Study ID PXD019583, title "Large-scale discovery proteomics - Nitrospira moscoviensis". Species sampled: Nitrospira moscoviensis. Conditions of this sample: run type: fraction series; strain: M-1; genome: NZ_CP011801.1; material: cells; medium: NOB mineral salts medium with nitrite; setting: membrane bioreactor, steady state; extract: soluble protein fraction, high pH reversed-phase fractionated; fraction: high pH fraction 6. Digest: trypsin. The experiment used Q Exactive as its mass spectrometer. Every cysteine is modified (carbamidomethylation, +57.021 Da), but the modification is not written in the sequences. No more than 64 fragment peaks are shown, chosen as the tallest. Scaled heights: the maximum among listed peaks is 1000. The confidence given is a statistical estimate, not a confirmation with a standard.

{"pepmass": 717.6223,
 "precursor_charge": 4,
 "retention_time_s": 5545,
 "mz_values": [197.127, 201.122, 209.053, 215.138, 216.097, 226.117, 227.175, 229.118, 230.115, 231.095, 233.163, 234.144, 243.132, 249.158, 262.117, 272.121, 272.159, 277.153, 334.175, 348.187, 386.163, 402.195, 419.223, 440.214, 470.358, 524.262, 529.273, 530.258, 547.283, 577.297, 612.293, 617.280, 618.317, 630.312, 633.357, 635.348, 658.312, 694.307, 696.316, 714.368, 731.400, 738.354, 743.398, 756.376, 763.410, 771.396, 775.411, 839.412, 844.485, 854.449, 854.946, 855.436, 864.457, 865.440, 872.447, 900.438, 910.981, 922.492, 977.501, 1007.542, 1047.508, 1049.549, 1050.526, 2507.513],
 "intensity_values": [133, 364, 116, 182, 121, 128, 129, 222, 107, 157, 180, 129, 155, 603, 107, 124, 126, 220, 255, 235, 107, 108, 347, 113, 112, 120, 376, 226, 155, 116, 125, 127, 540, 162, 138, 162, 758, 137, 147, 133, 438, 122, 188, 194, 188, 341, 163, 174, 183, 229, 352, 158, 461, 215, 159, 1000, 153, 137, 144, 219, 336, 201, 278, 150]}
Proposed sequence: GRVTDEIEFLSAIEGDKYIIAQANSK
Certainty: 99%
Modifications: none | Matched intensity: 60% | Cleavages seen: 15 of 25 | Residues the ladder does not order: G1-D5, S11-A12, I13-K17, S25-K26
Identified fragments: 234.144 (y2), 348.187 (y3), 419.223 (y4), 547.283 (y5), 618.317 (y6), 731.400 (y7), 844.485 (y8), 1007.542 (y9), 775.411 (y14²⁺), 854.449 (y16²⁺), 910.981 (y17²⁺), 529.273 (b5), 658.312 (b6), 771.396 (b7), 900.438 (b8), 1047.508 (b9), 524.262 (b9²⁺), 402.195 (y4-NH3), 530.258 (y5-NH3), 743.398 (a7), 872.447 (a8), 201.122 (internal VT), 215.138 (internal EI-CO), 227.175 (internal II), 243.132 (internal EI), 249.158 (internal YI-CO), 272.159 (internal LSA), 277.153 (internal YI), 854.946 (y16²⁺ 13C)